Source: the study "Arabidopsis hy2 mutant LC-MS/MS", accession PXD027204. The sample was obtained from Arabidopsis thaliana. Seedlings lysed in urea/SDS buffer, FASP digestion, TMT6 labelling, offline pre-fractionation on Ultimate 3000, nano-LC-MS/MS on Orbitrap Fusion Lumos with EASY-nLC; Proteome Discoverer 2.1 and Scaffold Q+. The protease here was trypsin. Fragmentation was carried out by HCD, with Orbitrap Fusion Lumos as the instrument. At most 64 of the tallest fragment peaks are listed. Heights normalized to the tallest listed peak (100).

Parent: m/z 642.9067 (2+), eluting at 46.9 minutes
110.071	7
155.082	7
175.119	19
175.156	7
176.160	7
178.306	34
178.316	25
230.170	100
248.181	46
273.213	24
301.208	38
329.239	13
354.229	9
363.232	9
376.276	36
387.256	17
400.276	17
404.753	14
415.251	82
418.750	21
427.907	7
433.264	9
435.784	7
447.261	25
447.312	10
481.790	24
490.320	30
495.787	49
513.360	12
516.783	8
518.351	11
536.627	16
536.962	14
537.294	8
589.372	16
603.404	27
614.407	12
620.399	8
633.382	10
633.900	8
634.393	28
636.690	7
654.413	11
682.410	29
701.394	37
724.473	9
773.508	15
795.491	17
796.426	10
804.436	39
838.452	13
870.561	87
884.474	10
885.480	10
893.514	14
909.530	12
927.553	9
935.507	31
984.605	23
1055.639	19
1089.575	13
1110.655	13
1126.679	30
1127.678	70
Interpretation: [TMT6plex]-ANPGLLNK[TMT6plex] - 0.99
Modified residues: a TMT 6/10/11-plex tag on the N-terminus and a TMT 6/10/11-plex tag on K8; Elemental formula: C52[13C]8H103N13[15N]2O15; Calculated mass: 1283.7967 Da; Precursor mass error: +1.7 ppm; Backbone bonds with an ion: 6 of 7; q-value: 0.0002; Protein match: Glutamyl-tRNA(Gln) amidotransferase subunit B, chloroplastic/mitochondrial (GATB, Q9FV81); Organism: Arabidopsis thaliana
What each peak is: cleaved tag = 230.170 | y(6) = 870.561 | b(2) = 415.251 | b(1) = 301.208 | y(1) = 376.276 | y(2) = 490.320 | b(5) = 682.410 | precursor-NH3++ = 634.393 | y(3) = 603.404 | a(1) = 273.213 | y(7) = 984.605 | b(6) = 795.491 | y(5)++ = 387.256 | y(5) = 773.508 | b(7) = 909.530 | a(5) = 654.413 | precursor-H2O++ = 633.900 | y(6)++ = 435.784